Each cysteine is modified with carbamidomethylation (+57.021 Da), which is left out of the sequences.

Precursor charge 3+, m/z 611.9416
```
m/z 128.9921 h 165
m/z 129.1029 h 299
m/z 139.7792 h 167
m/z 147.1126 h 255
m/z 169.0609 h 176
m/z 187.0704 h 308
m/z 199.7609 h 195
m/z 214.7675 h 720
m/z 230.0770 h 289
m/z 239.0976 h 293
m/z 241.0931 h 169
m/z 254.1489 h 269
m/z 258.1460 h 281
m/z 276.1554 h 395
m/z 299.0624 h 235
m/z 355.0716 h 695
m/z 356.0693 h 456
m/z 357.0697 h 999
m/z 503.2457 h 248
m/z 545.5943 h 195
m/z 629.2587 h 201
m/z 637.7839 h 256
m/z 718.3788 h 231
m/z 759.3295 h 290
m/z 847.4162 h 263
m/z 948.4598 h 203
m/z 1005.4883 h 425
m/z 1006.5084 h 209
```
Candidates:
#1 EGLQDNGDGTENAKEEK [90%]
Elemental formula: C72H116N22O34
Explained intensity: 44%
Bonds covered: 7 of 16
Precursor neutral mass: 1832.803 Da
Order taken from the database: E1-G2, L3-D8, N12-E15
Peaks accounted for:
mz,ion
129.1029,y1-H2O
147.1126,y1
169.0609,b2-H2O
187.0704,b2
230.0770,int. GDG
258.1460,y2-H2O
276.1554,y2
503.2457,y9++
637.7839,y12-NH3++
718.3788,y6
759.3295,y14-NH3++
847.4162,y7
948.4598,y8
1005.4883,y9

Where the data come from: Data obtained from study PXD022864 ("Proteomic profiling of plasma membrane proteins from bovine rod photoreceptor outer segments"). The study's record names Bos taurus and Mus musculus. Sample conditions: material: retina serial section; section number: 1. Proteolysis was carried out with trypsin. Recorded with HCD fragmentation (instrument: Q Exactive HF).